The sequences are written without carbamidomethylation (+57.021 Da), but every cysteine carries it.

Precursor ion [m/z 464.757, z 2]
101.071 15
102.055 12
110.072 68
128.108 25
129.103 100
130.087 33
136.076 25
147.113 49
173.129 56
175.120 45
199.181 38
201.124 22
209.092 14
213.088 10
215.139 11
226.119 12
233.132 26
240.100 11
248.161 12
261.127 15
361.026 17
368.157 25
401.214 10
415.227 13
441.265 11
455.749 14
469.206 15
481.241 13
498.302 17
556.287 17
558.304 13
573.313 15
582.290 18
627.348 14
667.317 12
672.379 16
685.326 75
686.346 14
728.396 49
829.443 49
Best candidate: VTTEHITK (confidence 0.90)
Molecular formula: C40H69N11O14
Monoisotopic mass: 927.5025 Da
Bond coverage: 6 of 7
Neutral mass: 927.499 Da
Order not shown by the fragments: H5-I6
Fragment assignments:
ion	m/z
Imm-E	102.055
Imm-H	110.072
y1-H2O	129.103
y1-NH3	130.087
y1	147.113
a2	173.129
b2	201.124
y2	248.161
TEH internal	368.157
y7++	415.227
TTEH internal	469.206
TEHI internal	481.241
y4	498.302
y5	627.348
y6	728.396
y7	829.443

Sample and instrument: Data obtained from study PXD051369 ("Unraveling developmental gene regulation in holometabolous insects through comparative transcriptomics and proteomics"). Sample source (organism): Bombyx mori. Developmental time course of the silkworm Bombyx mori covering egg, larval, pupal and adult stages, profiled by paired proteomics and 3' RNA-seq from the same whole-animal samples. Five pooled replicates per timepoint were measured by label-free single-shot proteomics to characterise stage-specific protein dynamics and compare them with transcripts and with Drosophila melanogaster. Sample details: material: whole animal; time: pupa, day 3 post-pupation; stage: pupa. The enzyme used for digestion was trypsin. Instrument used: Orbitrap Exploris 480. Fragmentation used: HCD.